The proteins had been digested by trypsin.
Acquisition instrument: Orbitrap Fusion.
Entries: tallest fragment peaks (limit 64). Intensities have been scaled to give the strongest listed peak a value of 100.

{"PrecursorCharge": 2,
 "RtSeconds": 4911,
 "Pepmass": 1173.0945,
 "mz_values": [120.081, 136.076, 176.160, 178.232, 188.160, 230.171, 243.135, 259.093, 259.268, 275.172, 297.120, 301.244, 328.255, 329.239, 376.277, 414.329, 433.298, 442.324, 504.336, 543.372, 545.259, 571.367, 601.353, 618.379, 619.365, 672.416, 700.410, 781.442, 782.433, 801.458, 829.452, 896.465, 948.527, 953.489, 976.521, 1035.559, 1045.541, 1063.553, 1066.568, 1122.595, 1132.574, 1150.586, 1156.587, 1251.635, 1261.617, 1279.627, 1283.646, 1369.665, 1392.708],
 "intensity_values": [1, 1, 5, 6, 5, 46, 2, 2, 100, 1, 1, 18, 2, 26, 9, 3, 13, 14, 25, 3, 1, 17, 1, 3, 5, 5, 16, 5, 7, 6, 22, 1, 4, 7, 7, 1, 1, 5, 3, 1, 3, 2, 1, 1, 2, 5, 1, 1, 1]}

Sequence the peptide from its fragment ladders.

Neutral precursor mass: 2344.174 Da, from m/z 1173.0945 at charge 2+.

y ions, from the C-terminus, starting at water plus a proton (19.018):
y1 376.277: +357.259 = K(+229.16)
y2 433.298: +57.021 = G
y3 504.336: +71.038 = A
y4 618.379: +114.043 = N
y5 781.442: +163.063 = Y
y6 896.465: +115.023 = D
y7 953.489: +57.024 = G
y8 1066.568: +113.079 = L/I
MH+ exceeds the last y ion by 1278.61, corresponding to a gap, left open

b series read N-terminus first; origin at a proton (1.007):
b1 329.239: +328.232 = V with the terminal +229.16
b2 442.324: +113.085 = L/I
b3 571.367: +129.043 = E
b4 700.410: +129.043 = E
b5 829.452: +129.042 = E
b6 976.521: +147.069 = F
b7 1063.553: +87.032 = S
b8 1150.586: +87.033 = S
b9 1279.627: +129.041 = E
b10 1392.708: +113.081 = L/I

Record: peptide (+229.16)-VLEEEFSSELGDYNAGK(+229.16), matched; mass 2344.184 Da, calculated. The masses do not tell L from I, so that choice is not read from the ladders.

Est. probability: 0.99
Assigned peaks: tag ion 230.171, b1 329.239, y3 504.336, b5 829.452, a1 301.244, b3 571.367, b4 700.410, b2 442.324, y2 433.298, y1 376.277, b6 976.521, y7 953.489, a5 801.458, b9 1279.627, y5 781.442, a4 672.416, b7 1063.553, a6 948.527, b8-H2O 1132.574, y4 618.379, a3 543.372, y8 1066.568, a2 414.329, b8 1150.586, b9-H2O 1261.617, internal-LE 243.135, internal-EE 259.093, b7-H2O 1045.541, a9 1251.635, imm F 120.081, a7 1035.559, y6 896.465, b10 1392.708, a8 1122.595, imm Y 136.076, y4-NH3 601.353